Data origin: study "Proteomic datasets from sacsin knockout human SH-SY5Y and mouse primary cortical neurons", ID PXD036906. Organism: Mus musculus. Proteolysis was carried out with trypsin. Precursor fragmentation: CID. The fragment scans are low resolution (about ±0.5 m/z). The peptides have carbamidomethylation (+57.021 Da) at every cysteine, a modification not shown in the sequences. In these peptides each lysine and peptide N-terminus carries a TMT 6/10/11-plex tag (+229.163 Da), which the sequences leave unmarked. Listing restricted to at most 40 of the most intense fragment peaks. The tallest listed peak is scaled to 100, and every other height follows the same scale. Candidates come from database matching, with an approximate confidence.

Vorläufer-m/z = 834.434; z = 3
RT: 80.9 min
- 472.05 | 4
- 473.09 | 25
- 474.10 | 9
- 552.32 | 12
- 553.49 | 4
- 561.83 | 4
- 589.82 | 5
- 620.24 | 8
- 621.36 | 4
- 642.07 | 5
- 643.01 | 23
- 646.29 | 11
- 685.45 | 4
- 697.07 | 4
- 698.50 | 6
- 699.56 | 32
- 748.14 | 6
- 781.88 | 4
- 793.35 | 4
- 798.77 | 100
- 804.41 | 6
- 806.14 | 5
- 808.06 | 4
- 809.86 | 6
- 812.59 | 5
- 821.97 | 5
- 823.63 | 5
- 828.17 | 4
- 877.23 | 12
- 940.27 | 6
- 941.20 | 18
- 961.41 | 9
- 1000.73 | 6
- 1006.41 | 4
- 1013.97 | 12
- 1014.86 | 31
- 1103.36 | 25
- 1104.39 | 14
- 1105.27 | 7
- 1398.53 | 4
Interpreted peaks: no ion series assigned
Putative peptide: unknown
Neutral mass: 2500.280 Da